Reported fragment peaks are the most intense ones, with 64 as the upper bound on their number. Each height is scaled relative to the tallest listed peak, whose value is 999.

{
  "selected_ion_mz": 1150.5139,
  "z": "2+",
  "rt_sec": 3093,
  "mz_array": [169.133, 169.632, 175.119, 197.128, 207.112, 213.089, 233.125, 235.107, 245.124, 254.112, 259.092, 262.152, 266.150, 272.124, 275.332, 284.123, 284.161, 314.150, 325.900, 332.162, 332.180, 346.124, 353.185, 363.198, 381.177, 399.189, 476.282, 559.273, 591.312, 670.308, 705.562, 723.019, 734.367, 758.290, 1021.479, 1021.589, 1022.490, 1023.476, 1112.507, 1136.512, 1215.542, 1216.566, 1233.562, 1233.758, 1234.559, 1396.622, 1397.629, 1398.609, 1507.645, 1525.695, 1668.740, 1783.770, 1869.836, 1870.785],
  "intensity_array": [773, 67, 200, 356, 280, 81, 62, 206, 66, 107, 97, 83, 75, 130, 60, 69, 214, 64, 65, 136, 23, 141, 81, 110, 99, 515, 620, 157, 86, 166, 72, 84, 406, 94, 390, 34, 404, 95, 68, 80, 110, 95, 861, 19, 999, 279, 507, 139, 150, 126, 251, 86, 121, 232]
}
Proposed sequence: no confident match
Neutral mass: 2299.013 Da

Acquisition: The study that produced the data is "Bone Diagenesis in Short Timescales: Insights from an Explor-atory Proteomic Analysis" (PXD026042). The sample was prepared from Rattus rattus. Sample conditions: material: limb bone; extract: acid-insoluble guanidine hydrochloride extract. Proteins were cut into peptides with trypsin. The experiment used Q Exactive HF as its mass spectrometer.